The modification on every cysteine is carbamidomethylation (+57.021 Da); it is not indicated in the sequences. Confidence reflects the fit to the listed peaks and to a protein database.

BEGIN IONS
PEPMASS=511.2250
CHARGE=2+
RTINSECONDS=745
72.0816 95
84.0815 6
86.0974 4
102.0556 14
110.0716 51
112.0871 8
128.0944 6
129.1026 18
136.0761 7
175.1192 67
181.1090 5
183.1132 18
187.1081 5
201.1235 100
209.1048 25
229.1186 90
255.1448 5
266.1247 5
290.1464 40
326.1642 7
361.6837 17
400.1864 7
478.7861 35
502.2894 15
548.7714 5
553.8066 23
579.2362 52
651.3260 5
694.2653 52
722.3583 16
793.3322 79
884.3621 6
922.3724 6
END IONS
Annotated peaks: 175.1192 y1 +R, 290.1464 y2 +D, 579.2362 y5 +SSD, 694.2653 y6 +D, 793.3322 y7 +V, 922.3724 y8 +E, 229.1186 b2 +VE, 201.1235 a2, 72.0816 V immonium, 102.0556 E immonium, 112.0871 R-NH3 immonium
Assignment: VEVDSSDDR [0.99]
PTMs: none
Calculated mass: 1020.4360 Da
Error: -0.5 ppm
Intensity explained: 68%
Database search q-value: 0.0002
Protein match: Threonine--tRNA ligase (thrS, Q0RFD7)
Residues: 623-631
Order not fixed by the main ion series: S5-D7

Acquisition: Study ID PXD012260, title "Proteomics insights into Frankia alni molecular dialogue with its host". Organism of origin: Frankia alni ACN14a. Sample details: strain: ACN14a. Digestion of the proteins employed trypsin. Mass spectrometer: Q Exactive.